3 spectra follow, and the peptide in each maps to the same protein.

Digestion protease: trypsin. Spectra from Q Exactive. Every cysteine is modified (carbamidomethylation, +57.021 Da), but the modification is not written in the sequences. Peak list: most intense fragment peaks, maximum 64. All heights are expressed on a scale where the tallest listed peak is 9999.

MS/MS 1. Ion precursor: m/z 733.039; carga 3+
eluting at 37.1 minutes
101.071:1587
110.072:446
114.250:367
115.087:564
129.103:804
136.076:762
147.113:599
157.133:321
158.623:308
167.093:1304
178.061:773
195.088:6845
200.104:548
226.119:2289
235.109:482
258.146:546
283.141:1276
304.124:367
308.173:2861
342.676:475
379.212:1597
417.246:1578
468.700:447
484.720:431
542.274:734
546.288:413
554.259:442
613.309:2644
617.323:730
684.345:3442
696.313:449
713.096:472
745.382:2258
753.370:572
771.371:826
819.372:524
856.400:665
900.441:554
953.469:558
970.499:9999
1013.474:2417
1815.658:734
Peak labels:
101.071	immonium Q
110.072	immonium H
129.103	y1-H2O
136.076	immonium Y
147.113	y1
167.093	a2
195.088	b2
200.104	internal AQ
226.119	internal PQ
235.109	internal AY
258.146	y2-NH3
283.141	internal PQG
308.173	b3
342.676	b7²⁺
379.212	b4
417.246	y4
542.274	b5
546.288	y5
554.259	internal PQGAAE
613.309	b6
617.323	y6
684.345	b7
745.382	y8
753.370	b8-H2O
771.371	b8
856.400	y9-NH3
953.469	y10-NH3
970.499	y10
1013.474	b10
Shortlist:
  GHIAYAASQNLTPQGAAEAAQK, probability 99%

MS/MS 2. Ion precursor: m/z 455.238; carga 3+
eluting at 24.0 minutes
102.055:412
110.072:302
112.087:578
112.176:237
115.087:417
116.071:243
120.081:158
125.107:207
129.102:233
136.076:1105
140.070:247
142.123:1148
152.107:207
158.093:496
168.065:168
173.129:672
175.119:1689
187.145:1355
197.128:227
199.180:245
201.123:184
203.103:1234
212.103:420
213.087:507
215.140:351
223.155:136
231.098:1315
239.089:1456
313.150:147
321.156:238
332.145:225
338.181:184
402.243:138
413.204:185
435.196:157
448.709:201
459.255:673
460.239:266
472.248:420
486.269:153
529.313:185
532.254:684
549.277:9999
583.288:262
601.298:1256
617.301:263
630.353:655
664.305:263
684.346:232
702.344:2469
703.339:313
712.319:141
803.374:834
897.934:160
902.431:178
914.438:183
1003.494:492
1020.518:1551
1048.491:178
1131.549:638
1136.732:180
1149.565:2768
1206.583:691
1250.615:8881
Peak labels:
102.055	immonium E
112.087	immonium R-NH3
136.076	immonium Y
158.093	y1-NH3
173.129	internal TV-CO
175.119	y1
187.145	a2
197.128	b2-H2O
201.123	internal TV
203.103	internal TE-CO
212.103	internal PN
213.087	internal DP
215.140	b2
231.098	internal TE
321.156	y2-NH3
332.145	internal TET
338.181	y2
435.196	y3-NH3
460.239	y7²⁺
472.248	internal TVRD
486.269	internal ETVR
532.254	y4-NH3
549.277	y4
617.301	y10-NH3²⁺
664.305	y5
803.374	y6-NH3
1003.494	y8-NH3
1020.518	y8
1131.549	y9-H2O
1149.565	y9
1250.615	y10
Shortlist:
  ITETVRDPNYR, probability 99%

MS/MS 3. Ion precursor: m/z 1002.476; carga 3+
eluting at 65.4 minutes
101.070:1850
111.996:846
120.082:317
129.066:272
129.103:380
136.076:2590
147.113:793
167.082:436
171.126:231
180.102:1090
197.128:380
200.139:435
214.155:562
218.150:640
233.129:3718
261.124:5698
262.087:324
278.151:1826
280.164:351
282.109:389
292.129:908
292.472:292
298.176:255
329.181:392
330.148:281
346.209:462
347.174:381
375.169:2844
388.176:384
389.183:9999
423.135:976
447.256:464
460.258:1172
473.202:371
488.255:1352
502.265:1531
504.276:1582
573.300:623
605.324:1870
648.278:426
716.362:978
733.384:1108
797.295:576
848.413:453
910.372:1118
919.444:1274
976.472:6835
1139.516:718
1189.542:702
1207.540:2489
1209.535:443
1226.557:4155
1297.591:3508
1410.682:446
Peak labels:
101.070	immonium Q
120.082	immonium F
129.066	internal GA
129.103	y1-H2O
136.076	immonium Y
147.113	y1
197.128	b2-CH4SO
200.139	y2-H2O
218.150	y2
233.129	a2
261.124	b2
262.087	internal M(ox)N
280.164	internal PSI-H2O
292.129	internal YQ
298.176	internal PSI
329.181	y3-NH3
346.209	y3
347.174	a3
375.169	b3
389.183	internal PYQ
423.135	internal CFD
447.256	y4
460.258	a4
488.255	b4
502.265	internal IPYQ
504.276	y5
573.300	internal PYQIA
605.324	y6
648.278	b5
716.362	y7-NH3
733.384	y7
848.413	y8
910.372	b7
919.444	y9
976.472	y10
1139.516	y11
1189.542	b10-H2O
1207.540	b10
1209.535	y12-NH3
1226.557	y12
1297.591	y13
1410.682	y14
Shortlist:
  LM(ox)NICFDPSIPYQIASYGADQTGTQAK, probability 99%

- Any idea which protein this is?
  TldD/PmbA (TPE_1904, S6A0U9, Treponema pedis).

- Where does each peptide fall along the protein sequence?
  GHIAYAASQNLTPQGAAEAAQK (64-85), LMNICFDPSIPYQIASYGADQTGTQAK (292-318), ITETVRDPNYR (424-434).

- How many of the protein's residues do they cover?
  60 of 491 residues (12%).